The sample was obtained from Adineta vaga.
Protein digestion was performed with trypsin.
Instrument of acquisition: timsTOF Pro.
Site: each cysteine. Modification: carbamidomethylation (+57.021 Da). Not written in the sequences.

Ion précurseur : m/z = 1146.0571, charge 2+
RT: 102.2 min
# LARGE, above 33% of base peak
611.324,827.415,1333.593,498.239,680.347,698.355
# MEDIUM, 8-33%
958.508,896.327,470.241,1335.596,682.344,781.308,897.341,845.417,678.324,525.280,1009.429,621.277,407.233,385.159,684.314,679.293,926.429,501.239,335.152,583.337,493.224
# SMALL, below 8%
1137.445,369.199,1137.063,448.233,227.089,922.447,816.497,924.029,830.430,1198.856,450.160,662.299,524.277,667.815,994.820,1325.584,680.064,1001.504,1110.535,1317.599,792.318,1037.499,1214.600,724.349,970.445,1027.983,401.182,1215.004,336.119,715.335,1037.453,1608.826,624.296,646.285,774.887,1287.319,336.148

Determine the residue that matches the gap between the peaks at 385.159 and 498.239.
Between the peaks lies a gap of 113.080, matching leucine or isoleucine (L/I), for which the residue mass is 113.084.

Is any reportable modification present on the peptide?
The answer is yes: cyclisation to pyroglutamate on the N-terminus.

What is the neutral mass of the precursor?
The m/z less the proton mass (1.00728), all multiplied by 2, is 2290.100 Da.

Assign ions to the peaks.
335.152 = y2 | 385.159 = b3 | 470.241 = a4 | 493.224 = y4 | 498.239 = b4 | 611.324 = b5 | 621.277 = y5 | 680.347 = b6-H2O | 698.355 = b6 | 715.335 = y12-NH3^2 | 781.308 = y6 | 827.415 = b7-H2O | 845.417 = b7 | 896.327 = y7 | 958.508 = b8 | 1009.429 = y8 | 1137.063 = prec-H2O^2 | 1333.593 = y11

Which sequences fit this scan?
[Gln->pyro-Glu]-QLCIISFLPNILDCQSACR, probability 0.99

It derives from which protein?
protein disulfide-isomerase (EDS130_LOCUS23746, A0A814U609, Adineta ricciae), residues 291 to 309 (shared; other genes: 2).

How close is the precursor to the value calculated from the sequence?
The theoretical m/z is 1146.0527, which gives an error of +3.8 ppm.